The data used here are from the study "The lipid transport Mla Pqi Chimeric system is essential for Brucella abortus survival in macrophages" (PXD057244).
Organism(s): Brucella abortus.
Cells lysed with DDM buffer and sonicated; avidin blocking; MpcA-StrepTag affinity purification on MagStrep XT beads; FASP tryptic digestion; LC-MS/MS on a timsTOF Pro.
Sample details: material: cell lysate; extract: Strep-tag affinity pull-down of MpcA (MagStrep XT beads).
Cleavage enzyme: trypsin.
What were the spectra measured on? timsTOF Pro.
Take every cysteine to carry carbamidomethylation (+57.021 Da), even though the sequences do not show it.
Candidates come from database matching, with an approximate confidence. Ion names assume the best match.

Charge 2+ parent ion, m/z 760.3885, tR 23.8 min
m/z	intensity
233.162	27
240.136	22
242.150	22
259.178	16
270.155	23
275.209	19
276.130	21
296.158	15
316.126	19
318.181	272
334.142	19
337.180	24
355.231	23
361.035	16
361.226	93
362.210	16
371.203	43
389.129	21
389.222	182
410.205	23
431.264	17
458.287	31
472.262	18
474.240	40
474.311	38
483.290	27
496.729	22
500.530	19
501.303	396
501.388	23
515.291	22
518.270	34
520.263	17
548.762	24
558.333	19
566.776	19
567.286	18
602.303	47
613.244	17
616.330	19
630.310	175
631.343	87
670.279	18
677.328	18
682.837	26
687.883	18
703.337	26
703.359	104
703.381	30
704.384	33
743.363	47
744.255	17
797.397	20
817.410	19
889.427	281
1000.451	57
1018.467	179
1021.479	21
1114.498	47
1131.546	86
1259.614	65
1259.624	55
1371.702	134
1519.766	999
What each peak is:
233.162	a2
242.150	internal-IGA
275.209	y2
318.181	b3
361.226	a4
371.203	b4-18
389.129	internal-GESD
389.222	b4
483.290	y4-18
501.303	y4
616.330	y5
630.310	y12(2+)
631.343	b6
703.359	y6
817.410	b8
889.427	y8
1000.451	y9-18
1018.467	y9
1131.546	y10
1259.614	y12
1519.766	parent
Peptide matches: {"FIGALEGESDPEKK": 0.99}
Chemical formula: C67H106N16O24
Theoretical neutral mass: 1518.7566 Da
Precursor error: +3.9 ppm
Share of listed intensity explained: 73%
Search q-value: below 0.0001
Protein: GMP synthase [glutamine-hydrolyzing] (guaA, Q577H0)
Location: 289-302
Protein's organism: Brucella abortus
Residues whose order the peaks leave open: F1-I2, G7-E8, P11-E12